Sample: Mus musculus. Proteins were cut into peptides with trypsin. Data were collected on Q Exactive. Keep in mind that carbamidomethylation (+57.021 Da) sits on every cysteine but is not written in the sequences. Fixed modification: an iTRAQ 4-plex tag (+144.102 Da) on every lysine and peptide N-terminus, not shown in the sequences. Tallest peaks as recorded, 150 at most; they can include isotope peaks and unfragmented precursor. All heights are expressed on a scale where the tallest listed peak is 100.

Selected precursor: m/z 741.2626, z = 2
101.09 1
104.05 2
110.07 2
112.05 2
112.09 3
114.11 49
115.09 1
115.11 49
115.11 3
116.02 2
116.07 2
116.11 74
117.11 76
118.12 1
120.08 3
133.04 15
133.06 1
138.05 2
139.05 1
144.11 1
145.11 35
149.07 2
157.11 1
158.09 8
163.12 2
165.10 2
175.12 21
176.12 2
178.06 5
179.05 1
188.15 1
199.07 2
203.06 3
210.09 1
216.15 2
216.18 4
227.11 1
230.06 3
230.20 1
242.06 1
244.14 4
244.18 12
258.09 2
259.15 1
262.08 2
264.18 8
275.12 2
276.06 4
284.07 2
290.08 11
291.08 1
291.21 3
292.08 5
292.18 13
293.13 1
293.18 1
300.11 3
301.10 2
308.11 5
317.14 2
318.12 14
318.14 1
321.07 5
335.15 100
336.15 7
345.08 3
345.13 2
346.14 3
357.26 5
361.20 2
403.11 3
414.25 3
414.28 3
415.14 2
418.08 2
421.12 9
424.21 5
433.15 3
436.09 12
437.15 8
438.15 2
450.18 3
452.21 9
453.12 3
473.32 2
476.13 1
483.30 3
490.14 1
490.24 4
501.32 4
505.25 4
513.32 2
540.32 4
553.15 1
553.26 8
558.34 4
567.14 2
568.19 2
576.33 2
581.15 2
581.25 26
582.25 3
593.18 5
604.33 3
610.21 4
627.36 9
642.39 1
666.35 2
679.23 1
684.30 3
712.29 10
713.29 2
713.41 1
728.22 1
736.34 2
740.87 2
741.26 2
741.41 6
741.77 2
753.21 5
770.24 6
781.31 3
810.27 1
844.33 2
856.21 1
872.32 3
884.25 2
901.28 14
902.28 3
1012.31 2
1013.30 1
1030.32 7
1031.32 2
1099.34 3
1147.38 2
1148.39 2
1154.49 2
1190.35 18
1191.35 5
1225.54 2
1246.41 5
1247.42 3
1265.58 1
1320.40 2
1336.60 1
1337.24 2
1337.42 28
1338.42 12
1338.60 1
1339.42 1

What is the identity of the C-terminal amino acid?
That is arginine (R).

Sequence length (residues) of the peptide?
Its length is 9 residues.

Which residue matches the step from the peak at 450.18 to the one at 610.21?
Taking the difference yields 160.03, in agreement with cysteine (C) with carbamidomethylation, residue mass 160.03.

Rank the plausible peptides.
FCEMCCDCR (confidence 99%)

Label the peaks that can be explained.
175.12	y1
335.15	y2
450.18	y3
610.21	y4
770.24	y5
901.28	y6
1030.32	y7
1190.35	y8
292.18	b1
452.21	b2
581.25	b3
712.29	b4
872.32	b5
1147.38	b7
157.11	y1-H2O
158.09	y1-NH3
317.14	y2-H2O
318.12	y2-NH3
433.15	y3-NH3
593.18	y4-NH3
753.21	y5-NH3
884.25	y6-NH3
1012.31	y7-H2O
1013.30	y7-NH3
264.18	a1
424.21	a2
553.26	a3
684.30	a4
844.33	a5
741.26	p++
262.08	internal CE-CO
276.06	internal CD
290.08	internal CE
292.08	internal MC
321.07	internal CC
403.11	internal CEM-H2O
421.12	internal CEM
436.09	internal CCD
567.14	internal MCCD
581.15	internal CEMC
104.05	M immonium
112.09	R-NH3 immonium
120.08	F immonium
133.04	C(cam) immonium
145.11	whole tag
114.11	reporter ion
115.11	reporter ion
115.11	reporter ion
116.11	reporter ion
117.11	reporter ion
118.12	reporter ion 13C
176.12	y1 13C
293.18	b1 13C
336.15	y2 13C
582.25	b3 13C
713.29	b4 13C
741.77	p++ 13C
902.28	y6 13C
1031.32	y7 13C
1148.39	b7 13C
1191.35	y8 13C

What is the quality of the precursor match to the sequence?
Using the theoretical m/z of 741.2647, one obtains an error of -2.8 ppm.

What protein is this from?
Serine/threonine-protein phosphatase 4 regulatory subunit 1 (Ppp4r1, Q8K2V1), residues 217 to 225.

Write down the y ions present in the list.
y1, y2, y3, y4, y5, y6, y7 and y8.